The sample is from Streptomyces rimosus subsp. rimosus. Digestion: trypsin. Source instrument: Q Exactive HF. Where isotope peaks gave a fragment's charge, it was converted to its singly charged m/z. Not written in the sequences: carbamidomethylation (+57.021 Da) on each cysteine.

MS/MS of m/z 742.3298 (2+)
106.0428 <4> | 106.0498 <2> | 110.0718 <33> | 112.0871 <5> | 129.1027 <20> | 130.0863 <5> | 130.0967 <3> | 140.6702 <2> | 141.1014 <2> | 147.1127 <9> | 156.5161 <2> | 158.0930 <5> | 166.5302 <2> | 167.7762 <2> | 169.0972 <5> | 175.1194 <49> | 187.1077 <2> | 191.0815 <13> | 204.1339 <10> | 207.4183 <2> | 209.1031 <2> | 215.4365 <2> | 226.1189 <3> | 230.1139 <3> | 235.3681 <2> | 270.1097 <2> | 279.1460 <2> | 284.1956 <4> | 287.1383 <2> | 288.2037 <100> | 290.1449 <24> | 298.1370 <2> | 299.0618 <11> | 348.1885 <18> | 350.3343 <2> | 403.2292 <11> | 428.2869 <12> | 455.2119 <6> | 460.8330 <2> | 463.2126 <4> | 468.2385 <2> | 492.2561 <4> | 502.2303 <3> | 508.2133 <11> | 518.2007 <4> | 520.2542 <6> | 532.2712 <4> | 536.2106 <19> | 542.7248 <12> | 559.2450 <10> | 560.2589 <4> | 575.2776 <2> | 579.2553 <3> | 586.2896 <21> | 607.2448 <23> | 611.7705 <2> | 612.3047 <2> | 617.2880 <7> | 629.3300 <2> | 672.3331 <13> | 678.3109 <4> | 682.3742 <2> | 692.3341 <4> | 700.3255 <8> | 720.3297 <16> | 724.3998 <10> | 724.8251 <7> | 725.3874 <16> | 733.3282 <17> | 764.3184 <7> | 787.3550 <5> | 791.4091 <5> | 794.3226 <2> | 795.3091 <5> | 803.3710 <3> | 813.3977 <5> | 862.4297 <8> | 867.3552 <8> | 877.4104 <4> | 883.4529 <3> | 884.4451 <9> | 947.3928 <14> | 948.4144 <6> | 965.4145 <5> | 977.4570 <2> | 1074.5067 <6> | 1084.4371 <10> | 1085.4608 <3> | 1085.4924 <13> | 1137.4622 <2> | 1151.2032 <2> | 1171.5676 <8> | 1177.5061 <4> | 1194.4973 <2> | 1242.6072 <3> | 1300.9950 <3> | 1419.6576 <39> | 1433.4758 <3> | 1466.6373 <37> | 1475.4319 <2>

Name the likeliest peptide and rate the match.
QTGLHCDLGPDDR
Chance of being right: 0.99

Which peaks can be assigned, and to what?
mz,ion
110.0718,immonium H
112.0871,immonium R-NH3
158.0930,y1-NH3
175.1194,y1
230.1139,b2
270.1097,b3-NH3
287.1383,b3
290.1449,y2
463.2126,b8^2
502.2303,y4
520.2542,b5-NH3
542.7248,y9^2
559.2450,y5
672.3331,y6
678.3109,y12^2
733.3282,p-H2O^2
787.3550,y7
794.3226,b7-H2O
795.3091,b7-NH3
947.3928,y8
965.4145,b9-NH3
1084.4371,y9
1177.5061,b11-NH3
1194.4973,b11

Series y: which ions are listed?
y1, y2, y4, y5, y6, y7, y8, y9 and y12.

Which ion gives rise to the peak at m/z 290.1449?
Peak m/z 290.1449 -> y2: the last 2 residues (DR), charge 1+.

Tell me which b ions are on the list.
b2, b3, b8 and b11.

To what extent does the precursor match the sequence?
Referenced to the computed m/z of 742.3333, the error is -4.8 ppm.